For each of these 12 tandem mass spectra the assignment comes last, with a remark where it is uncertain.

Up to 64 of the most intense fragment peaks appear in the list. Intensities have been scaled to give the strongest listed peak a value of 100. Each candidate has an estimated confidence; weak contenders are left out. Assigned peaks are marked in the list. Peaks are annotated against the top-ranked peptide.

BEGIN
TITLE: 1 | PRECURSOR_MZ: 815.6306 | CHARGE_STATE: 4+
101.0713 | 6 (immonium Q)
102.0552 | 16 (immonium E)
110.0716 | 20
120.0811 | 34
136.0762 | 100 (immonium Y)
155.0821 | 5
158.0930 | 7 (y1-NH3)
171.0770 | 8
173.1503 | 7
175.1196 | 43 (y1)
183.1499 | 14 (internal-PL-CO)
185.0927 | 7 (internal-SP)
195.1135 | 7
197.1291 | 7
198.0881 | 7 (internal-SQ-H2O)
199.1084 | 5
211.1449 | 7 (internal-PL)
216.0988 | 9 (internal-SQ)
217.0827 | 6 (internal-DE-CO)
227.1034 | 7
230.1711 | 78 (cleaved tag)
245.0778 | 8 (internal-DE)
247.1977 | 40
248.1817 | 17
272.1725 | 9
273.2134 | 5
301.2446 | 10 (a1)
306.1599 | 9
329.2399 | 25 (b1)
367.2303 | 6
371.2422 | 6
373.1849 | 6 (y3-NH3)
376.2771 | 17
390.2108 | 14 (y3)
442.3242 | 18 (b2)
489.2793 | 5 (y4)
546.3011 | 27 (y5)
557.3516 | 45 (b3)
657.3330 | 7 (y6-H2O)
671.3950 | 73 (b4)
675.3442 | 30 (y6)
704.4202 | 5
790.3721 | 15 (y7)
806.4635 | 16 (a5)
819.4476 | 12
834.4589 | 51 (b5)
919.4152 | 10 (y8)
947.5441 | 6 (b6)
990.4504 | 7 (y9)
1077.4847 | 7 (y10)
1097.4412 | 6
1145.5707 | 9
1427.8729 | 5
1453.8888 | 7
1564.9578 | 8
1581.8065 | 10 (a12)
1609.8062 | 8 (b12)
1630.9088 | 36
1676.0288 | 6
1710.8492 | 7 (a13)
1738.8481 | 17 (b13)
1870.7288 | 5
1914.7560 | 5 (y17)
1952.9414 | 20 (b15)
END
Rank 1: (+229.16)-VLDNYLTSPLPEEVDETSAEDEGVSQR, carrying a calcium ion in place of two protons (+37.947 Da) at an undetermined site
Est. probability: 90%
From protein: Chloride intracellular channel protein 1 (CLIC1, O00299)

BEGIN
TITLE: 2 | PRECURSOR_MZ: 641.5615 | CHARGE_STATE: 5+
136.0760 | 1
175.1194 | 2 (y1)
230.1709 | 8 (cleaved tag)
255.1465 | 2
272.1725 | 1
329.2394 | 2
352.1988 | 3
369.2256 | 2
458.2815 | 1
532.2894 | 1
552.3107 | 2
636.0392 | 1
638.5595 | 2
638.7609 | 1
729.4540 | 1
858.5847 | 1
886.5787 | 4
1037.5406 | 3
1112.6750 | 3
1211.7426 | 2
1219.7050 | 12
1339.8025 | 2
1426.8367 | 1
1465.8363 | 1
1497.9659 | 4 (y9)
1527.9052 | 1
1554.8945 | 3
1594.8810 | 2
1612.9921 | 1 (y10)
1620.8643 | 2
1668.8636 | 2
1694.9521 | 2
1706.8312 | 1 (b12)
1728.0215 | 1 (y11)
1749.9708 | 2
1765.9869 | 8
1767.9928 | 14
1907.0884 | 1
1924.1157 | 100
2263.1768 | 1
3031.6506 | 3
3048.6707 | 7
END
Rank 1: (+229.16)-SESQGNATK(+229.16)N(+0.98)DDLNK(+229.16)PINK(+229.16)GR
Est. probability: 30%
Competing matches: (+229.16)-SESQGN(+0.98)ATK(+229.16)NDDLNK(+229.16)PINK(+229.16)GR 20%

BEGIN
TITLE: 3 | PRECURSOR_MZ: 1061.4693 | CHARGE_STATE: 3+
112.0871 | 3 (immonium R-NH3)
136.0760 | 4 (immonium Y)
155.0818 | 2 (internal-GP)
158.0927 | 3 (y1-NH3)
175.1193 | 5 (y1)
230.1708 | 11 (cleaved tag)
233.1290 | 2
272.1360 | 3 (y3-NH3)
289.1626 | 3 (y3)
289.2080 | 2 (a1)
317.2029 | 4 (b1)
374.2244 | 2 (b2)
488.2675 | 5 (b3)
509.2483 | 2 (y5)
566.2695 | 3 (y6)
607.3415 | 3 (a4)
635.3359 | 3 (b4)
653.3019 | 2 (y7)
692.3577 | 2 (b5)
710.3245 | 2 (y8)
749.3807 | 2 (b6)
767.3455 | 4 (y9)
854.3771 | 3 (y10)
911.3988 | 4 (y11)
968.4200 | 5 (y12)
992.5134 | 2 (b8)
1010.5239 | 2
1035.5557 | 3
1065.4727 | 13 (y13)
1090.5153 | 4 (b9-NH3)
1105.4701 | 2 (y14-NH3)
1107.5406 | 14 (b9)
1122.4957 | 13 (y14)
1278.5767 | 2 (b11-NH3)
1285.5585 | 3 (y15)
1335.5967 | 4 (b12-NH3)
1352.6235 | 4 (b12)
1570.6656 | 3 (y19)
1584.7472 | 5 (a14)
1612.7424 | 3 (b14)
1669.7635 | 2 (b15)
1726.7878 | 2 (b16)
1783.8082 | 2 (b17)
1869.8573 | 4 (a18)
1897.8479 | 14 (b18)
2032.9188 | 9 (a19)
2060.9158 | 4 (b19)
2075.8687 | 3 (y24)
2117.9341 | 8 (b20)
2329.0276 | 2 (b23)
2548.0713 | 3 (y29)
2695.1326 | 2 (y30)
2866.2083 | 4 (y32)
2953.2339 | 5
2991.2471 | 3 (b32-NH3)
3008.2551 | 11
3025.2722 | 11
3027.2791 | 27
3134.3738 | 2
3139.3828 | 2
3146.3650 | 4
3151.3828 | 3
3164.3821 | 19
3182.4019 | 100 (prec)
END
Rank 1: (+229.16)-SGNFGGSRN(+0.98)MGGPYGGGNYGPGGSGGSGGYGGR
Est. probability: 99%
Formula: C129[13C]4H193N42[15N]O47S; From protein: Heterogeneous nuclear ribonucleoproteins A2/B1 (HNRNPA2B1, P22626)

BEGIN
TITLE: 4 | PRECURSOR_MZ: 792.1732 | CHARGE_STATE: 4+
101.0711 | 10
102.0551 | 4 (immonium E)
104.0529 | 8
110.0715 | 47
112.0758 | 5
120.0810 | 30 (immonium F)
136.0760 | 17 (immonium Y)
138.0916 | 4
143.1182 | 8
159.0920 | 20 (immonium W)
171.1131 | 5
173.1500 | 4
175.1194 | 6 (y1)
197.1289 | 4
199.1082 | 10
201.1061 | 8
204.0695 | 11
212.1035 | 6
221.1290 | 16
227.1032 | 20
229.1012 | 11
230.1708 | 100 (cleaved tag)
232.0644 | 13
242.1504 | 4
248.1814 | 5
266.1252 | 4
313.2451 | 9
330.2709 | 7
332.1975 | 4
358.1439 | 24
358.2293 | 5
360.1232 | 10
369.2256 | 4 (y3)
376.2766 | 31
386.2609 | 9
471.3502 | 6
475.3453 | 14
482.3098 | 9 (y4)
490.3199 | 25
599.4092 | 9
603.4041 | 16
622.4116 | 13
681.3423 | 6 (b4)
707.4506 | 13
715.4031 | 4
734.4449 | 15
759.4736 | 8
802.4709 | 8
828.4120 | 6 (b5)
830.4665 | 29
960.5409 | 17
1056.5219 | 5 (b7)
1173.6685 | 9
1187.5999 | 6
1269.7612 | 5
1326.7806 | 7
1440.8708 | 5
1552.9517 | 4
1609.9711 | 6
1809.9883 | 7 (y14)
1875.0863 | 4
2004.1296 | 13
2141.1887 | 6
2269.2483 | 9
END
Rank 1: (+229.16)-NSSYFVEWIPNNVK(+229.16)TAVC(+57.02)DIPPR picked at isotope +1
Est. probability: 85%
Formula: C138[13C]8H224N34[15N]2O40S

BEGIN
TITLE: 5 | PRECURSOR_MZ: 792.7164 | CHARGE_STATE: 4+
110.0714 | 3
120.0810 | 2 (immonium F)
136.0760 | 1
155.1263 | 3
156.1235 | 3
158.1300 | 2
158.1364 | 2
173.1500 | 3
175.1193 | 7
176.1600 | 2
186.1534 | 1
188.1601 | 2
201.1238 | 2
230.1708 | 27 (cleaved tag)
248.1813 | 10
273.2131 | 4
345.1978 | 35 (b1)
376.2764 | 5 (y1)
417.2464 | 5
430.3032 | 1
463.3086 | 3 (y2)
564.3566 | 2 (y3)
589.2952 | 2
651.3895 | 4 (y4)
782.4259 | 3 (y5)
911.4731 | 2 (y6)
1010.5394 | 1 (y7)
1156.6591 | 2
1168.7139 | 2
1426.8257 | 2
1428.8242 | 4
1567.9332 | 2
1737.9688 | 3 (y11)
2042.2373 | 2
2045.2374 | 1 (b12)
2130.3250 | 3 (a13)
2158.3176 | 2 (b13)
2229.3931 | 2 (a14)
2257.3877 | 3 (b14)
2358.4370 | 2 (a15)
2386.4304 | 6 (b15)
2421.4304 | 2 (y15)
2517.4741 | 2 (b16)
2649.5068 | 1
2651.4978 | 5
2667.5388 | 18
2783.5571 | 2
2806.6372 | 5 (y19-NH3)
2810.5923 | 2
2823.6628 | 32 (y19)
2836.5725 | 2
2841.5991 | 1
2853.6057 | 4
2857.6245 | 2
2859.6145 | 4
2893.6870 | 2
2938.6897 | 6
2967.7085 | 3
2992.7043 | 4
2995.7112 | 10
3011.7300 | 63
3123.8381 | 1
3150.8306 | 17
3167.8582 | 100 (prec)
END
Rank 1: (+229.16)-N(+0.98)GFVVLK(+229.16)GRPC(+57.02)K(+229.16)IVEMSTSK(+229.16)
Est. probability: 99%
Formula: C130[13C]16H247N31[15N]4O37S2

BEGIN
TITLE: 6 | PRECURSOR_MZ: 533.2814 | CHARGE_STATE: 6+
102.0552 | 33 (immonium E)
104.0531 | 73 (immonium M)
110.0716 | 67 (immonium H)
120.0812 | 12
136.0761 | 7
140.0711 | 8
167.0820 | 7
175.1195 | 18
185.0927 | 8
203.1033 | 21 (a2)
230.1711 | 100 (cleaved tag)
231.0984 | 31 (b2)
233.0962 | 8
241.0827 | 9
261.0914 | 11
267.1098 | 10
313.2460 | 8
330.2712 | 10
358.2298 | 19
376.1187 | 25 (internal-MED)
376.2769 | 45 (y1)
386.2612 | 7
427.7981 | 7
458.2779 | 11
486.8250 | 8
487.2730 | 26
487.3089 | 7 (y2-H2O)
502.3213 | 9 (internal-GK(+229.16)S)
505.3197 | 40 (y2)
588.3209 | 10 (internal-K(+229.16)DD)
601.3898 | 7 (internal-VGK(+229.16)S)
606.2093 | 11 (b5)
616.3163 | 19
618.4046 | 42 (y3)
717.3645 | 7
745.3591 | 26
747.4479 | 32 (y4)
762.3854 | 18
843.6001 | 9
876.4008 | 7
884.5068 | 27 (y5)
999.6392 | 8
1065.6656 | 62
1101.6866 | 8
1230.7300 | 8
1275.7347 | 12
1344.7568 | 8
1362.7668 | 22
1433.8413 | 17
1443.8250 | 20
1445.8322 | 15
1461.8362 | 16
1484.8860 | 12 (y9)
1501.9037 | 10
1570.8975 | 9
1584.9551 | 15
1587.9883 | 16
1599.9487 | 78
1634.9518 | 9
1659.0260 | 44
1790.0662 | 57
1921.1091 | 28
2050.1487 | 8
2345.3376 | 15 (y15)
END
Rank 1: TEMEDLMSSK(+229.16)DDVGK(+229.16)SVHELEK(+229.16)
Est. probability: 90%
Formula: C127[13C]12H231N30[15N]3O47S2; From protein: Myosin-9 (MYH9, P35579)

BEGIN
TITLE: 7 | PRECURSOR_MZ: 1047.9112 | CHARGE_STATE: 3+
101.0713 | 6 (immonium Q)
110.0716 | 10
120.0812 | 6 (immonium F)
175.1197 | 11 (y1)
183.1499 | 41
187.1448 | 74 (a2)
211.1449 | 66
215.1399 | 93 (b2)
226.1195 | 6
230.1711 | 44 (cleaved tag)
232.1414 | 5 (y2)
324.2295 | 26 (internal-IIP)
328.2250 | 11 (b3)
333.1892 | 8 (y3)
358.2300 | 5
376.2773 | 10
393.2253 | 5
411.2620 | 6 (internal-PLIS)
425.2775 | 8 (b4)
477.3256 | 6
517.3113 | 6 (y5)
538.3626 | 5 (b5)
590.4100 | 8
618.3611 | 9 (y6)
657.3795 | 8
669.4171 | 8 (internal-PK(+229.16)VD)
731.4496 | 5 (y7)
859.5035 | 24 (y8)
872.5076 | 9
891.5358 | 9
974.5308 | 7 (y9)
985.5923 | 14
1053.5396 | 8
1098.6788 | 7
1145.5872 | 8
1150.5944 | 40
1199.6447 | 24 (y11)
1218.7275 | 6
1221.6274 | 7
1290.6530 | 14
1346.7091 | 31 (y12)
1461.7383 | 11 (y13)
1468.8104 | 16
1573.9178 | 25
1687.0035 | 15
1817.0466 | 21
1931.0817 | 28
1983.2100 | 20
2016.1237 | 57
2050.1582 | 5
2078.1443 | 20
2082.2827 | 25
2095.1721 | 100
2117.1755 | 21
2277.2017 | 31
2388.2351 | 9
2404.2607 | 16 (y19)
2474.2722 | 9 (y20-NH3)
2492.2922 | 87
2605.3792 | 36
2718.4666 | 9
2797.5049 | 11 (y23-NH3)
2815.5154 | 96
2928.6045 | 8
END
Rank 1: TIIPLISQC(+57.02)TPK(+229.16)VDFPQDQLTALTGR
Est. probability: 99%
Formula: C137[13C]4H234N35[15N]O42S; From protein: Malate dehydrogenase, mitochondrial (MDH2, P40926)

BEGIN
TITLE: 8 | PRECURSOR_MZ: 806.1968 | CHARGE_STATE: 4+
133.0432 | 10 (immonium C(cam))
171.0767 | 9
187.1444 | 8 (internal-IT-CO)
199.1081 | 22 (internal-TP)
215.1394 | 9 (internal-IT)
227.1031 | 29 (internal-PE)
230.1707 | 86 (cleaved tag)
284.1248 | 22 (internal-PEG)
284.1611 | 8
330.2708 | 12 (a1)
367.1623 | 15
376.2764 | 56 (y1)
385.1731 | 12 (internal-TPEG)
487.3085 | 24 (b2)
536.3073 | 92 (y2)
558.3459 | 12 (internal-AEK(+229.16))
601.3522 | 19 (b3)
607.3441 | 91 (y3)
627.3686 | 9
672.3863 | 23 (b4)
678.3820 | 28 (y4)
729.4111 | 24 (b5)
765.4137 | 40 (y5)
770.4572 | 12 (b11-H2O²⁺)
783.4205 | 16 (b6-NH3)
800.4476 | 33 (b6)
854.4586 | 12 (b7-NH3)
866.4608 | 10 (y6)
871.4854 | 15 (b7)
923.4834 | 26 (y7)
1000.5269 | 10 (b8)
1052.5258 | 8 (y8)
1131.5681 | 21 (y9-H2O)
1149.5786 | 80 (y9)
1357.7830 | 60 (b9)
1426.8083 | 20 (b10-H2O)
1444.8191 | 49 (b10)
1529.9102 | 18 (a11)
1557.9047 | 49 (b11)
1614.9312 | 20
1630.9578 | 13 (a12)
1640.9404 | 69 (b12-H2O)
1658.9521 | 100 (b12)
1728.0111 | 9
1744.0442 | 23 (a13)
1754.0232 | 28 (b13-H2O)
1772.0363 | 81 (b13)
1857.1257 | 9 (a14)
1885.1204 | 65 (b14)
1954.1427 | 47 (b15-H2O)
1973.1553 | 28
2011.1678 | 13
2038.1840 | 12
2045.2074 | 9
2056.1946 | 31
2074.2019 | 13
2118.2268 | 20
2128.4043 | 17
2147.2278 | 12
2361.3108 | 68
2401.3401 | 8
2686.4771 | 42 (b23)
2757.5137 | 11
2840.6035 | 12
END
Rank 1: K(+229.16)ENAGAAEK(+229.16)SITILSTPEGTSAAC(+57.02)K(+229.16)
Est. probability: 99%
Formula: C129[13C]12H240N33[15N]3O46S; From protein: Insulin-like growth factor 2 mRNA-binding protein 3 (IGF2BP3, O00425)

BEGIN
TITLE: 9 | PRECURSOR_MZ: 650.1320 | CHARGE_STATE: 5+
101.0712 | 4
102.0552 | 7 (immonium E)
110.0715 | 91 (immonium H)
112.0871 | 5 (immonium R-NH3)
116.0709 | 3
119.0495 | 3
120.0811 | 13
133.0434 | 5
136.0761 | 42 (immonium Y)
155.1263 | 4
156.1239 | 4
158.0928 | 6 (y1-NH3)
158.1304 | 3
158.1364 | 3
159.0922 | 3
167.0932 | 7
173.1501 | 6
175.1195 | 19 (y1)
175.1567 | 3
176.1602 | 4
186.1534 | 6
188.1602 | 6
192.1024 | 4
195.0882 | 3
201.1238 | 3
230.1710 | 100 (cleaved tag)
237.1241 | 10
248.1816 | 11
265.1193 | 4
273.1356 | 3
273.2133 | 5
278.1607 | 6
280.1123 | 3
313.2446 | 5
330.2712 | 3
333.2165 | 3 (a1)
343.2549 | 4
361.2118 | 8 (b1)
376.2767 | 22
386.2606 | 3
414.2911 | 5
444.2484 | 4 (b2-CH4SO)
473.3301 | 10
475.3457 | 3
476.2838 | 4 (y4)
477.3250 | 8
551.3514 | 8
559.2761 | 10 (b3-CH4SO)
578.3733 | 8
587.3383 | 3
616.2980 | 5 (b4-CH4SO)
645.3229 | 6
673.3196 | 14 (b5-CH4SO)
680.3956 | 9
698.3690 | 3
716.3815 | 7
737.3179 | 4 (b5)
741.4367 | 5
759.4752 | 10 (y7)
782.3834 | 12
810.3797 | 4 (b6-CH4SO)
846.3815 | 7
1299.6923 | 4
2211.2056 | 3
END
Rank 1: (+229.16)-MM(+15.99)N(+0.98)GGHYTYSENRVEK(+229.16)DGLILTSR
Est. probability: 50%
Competing matches: (+229.16)-M(+15.99)MN(+0.98)GGHYTYSENRVEK(+229.16)DGLILTSR 5%

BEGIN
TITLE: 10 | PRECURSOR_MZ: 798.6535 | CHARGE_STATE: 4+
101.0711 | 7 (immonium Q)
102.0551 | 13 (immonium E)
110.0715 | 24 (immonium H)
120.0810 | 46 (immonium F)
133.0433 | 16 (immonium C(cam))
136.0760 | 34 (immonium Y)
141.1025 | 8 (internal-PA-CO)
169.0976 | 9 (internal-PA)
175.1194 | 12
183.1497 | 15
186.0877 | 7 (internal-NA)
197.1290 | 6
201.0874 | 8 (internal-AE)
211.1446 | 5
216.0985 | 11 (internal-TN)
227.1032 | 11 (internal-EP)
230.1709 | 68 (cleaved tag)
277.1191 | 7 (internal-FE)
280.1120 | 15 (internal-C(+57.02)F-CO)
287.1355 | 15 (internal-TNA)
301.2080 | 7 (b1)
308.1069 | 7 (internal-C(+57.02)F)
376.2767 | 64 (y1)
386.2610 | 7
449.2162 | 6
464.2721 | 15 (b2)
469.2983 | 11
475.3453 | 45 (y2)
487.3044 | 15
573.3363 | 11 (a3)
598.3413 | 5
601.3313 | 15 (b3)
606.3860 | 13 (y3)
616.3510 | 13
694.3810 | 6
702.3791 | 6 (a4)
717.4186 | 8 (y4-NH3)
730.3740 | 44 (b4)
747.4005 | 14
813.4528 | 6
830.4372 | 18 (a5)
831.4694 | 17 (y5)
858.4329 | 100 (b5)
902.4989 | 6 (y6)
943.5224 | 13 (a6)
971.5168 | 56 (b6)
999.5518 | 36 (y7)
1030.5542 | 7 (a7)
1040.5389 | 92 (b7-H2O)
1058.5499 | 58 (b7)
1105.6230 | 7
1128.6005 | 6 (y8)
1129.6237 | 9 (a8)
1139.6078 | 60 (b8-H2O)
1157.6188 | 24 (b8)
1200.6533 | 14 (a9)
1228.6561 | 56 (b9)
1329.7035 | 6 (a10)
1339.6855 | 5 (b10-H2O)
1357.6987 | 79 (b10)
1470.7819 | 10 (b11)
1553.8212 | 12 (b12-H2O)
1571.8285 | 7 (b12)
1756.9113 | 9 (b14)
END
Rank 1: (+229.16)-AYHEQLSVAEITNAC(+57.02)FEPAN(-17.03)QMVK(+229.16)
Est. probability: 45%
Competing matches: (+229.16)-AYHEQLSVAEITNAC(+57.02)FEPANQ(-17.03)MVK(+229.16) 30%

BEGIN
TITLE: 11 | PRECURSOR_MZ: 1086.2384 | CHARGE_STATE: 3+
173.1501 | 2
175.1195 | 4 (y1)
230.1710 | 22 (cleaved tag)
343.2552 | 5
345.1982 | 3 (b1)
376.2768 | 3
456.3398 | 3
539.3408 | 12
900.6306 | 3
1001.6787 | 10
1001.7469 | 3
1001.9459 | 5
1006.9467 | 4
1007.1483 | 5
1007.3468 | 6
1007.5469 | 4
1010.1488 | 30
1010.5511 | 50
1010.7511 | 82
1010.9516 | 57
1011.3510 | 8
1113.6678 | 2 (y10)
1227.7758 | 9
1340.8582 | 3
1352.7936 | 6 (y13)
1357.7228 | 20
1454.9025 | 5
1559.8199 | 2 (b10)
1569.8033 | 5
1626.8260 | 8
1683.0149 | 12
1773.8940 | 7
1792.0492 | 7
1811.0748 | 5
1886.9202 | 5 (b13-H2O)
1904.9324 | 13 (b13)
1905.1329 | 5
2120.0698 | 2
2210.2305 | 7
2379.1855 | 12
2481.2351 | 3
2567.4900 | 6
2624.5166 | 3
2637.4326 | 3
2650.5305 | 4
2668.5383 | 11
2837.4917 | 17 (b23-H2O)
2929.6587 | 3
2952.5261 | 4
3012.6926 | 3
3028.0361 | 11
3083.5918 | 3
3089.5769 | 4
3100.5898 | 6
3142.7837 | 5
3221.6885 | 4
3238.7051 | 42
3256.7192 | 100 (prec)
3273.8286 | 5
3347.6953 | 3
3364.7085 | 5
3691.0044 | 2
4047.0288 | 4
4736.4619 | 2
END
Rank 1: (+229.16)-DC(+57.02)VGP(+15.99)EVEK(+229.16)AC(+57.02)ANPAAGSVILLENLR
Est. probability: 35%

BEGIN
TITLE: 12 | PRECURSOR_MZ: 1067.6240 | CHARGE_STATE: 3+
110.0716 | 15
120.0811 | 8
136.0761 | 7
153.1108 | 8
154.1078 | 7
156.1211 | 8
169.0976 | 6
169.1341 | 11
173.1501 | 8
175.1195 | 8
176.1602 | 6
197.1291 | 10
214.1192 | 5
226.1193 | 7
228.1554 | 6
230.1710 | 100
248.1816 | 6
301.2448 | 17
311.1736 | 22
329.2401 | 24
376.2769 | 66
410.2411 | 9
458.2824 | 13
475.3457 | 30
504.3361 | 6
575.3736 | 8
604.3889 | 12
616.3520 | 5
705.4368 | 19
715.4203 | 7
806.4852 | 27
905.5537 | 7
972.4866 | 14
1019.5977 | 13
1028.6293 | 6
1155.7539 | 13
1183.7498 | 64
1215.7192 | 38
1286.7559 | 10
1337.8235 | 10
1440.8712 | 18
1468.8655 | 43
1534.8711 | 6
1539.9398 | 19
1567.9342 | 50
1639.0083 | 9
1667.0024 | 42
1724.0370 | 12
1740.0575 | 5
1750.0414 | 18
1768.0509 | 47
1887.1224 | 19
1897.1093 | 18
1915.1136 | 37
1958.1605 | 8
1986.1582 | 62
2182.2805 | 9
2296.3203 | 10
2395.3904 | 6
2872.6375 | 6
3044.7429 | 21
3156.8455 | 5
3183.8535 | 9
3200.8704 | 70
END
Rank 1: no confident match

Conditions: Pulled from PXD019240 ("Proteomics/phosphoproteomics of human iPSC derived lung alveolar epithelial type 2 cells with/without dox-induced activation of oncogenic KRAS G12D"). Taxonomy: Homo sapiens. For digestion, trypsin was used. Instrument for these spectra: Q Exactive HF-X. Multiply charged fragments may be listed at their singly charged m/z, since the data were charge-deconvoluted.